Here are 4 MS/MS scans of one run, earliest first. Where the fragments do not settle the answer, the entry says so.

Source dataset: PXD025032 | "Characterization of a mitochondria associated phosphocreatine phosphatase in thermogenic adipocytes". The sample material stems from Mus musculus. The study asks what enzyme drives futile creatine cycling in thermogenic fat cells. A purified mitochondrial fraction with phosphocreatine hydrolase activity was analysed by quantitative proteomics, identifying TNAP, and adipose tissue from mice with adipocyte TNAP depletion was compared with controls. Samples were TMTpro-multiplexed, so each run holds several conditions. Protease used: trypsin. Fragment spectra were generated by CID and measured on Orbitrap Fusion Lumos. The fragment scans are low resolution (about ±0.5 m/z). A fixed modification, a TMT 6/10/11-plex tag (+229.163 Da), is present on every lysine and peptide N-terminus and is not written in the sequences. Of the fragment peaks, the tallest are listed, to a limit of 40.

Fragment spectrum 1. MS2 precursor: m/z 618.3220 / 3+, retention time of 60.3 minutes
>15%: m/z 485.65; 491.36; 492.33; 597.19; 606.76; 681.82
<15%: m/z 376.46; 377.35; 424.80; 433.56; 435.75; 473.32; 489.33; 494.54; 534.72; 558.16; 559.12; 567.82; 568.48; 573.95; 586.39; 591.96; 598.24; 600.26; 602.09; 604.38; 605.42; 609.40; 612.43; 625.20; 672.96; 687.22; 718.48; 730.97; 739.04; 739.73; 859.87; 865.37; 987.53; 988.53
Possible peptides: {"ANAGEESVM(ox)NLDK at M+1": "toss-up", "AN(deam)AGEESVM(ox)NLDK": "toss-up"}
Deamidation and a 13C precursor both add about 1 Da.
Neutral mass: 1851.944 Da (M+1 peak)
Identified fragments under the best match:
| m/z | ion |
|---|---|
| 376.46 | y1 |
| 433.56 | y5²⁺ |
| 435.75 | b7-H2O²⁺ |
| 473.32 | y2-H2O |
| 491.36 | y2 |
| 567.82 | b9²⁺ |
| 586.39 | y3-H2O |
| 604.38 | y3 |
| 681.82 | b11²⁺ |
| 718.48 | y4 |
| 739.04 | b12²⁺ |
| 987.53 | b8 |

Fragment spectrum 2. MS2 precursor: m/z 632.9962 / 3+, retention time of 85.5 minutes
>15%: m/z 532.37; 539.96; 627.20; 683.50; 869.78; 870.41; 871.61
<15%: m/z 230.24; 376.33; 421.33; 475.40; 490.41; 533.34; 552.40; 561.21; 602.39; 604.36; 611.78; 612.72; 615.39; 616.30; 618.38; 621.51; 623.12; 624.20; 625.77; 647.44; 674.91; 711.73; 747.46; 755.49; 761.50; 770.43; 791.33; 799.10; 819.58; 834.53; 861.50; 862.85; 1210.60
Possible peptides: unknown
Neutral mass: 1895.967 Da

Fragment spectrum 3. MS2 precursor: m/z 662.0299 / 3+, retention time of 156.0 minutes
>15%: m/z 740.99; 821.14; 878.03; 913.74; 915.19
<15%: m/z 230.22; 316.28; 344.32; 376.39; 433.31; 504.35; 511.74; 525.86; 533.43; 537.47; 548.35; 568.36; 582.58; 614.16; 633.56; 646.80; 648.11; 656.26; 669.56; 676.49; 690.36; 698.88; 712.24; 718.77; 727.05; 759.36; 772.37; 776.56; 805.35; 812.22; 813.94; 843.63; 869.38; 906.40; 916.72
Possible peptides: {"NPFGNVGLLMGEAGK and a sodium ion in place of a proton (+21.982 Da), position not fixed by the fragments": "very likely"}
Neutral mass: 1983.068 Da
Identified fragments:
| m/z | ion |
|---|---|
| 316.28 | a1 |
| 344.32 | b1 |
| 433.31 | y2 |
| 504.35 | y3 |
| 656.26 | precursor-H2O³⁺ |
| 698.88 | y12²⁺ |
| 740.99 | b12²⁺ |
| 772.37 | y13²⁺ |
| 776.56 | b13²⁺ |
| 821.14 | y14²⁺ |

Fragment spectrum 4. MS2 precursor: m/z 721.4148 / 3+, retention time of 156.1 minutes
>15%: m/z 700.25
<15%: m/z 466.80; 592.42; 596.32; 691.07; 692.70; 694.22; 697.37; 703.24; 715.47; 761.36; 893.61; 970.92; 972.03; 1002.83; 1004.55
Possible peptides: {"M(ox)GLVDQLVEPLGPGIK and a sodium ion in place of a proton (+21.982 Da), position not fixed by the fragments": "long shot"}
Neutral mass: 2161.223 Da
Identified fragments:
| m/z | ion |
|---|---|
| 700.25 | y5 |